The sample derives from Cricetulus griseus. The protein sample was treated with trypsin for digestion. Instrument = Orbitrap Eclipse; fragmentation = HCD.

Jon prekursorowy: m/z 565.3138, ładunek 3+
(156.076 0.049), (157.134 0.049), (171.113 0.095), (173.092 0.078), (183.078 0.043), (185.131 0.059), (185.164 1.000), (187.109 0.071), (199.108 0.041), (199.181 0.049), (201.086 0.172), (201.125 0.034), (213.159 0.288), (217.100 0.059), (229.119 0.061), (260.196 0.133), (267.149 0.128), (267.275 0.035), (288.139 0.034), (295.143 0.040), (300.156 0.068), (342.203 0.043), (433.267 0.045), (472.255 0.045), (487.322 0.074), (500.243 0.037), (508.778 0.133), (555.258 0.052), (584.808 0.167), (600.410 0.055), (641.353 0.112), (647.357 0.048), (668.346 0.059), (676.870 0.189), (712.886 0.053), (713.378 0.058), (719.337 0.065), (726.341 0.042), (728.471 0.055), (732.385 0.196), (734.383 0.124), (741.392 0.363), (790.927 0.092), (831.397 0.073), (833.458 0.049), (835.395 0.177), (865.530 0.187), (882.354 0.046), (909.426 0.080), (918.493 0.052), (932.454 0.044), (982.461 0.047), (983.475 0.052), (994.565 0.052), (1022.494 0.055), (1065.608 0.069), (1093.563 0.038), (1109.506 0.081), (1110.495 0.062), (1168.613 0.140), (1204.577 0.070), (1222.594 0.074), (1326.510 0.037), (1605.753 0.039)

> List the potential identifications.
LVEALCAEHQINLIK (99%)

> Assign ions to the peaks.
| m/z | ion |
|---|---|
| 173.092 | int(EA-CO) |
| 183.078 | int(EA-H2O) |
| 185.164 | a2 |
| 201.086 | int(EA) |
| 201.125 | int(VE-CO) |
| 213.159 | b2 |
| 217.100 | int(LC) |
| 229.119 | int(VE) |
| 260.196 | y2 |
| 288.139 | int(ALC) |
| 300.156 | int(VEA) |
| 342.203 | b3 |
| 433.267 | y7 2+ |
| 487.322 | y4 |
| 584.808 | y10 2+ |
| 600.410 | y5 |
| 641.353 | y11 2+ |
| 676.870 | y12 2+ |
| 728.471 | y6 |
| 732.385 | y13-H2O 2+ |
| 741.392 | y13 2+ |
| 790.927 | y14 2+ |
| 865.530 | y7 |
| 994.565 | y8 |
| 1065.608 | y9 |
| 1168.613 | y10 |

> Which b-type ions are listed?
b2 and b3.

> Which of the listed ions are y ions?
y2, y4, y5, y6, y7, y8, y9, y10, y11, y12, y13 and y14.